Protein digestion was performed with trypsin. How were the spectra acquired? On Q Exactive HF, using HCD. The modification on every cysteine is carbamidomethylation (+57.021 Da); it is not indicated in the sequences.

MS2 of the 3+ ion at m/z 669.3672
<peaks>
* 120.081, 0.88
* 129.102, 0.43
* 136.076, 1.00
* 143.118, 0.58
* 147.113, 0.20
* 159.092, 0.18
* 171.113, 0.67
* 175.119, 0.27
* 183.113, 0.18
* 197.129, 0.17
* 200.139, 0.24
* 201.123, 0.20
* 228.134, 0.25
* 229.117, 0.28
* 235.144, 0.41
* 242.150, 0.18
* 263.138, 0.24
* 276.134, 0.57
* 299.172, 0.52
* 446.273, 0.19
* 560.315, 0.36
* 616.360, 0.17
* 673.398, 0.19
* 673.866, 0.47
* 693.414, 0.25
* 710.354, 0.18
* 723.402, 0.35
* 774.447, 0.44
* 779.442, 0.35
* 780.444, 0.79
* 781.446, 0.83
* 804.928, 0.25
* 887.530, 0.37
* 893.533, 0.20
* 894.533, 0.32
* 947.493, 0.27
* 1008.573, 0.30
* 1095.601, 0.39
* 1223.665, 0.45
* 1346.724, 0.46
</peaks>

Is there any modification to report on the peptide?
Yes. Modification(s): deamidation on N7.

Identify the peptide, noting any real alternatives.
GLQVYVN[Deamidated]GSSLLTIAGERK - confident, 98%

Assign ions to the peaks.
y1-H2O 129.102
immonium Y 136.076
a2 143.118
y1 147.113
b2 171.113
int SL-H2O 183.113
int QV-CO 200.139
int SL 201.123
int QV 228.134
int VY-CO 235.144
int LQ 242.150
int VY 263.138
b3 299.172
y5 560.315
y6 673.398
y13^2 673.866
y14^2 723.402
y7 774.447
y15^2 804.928
y8 887.530
y13 1346.724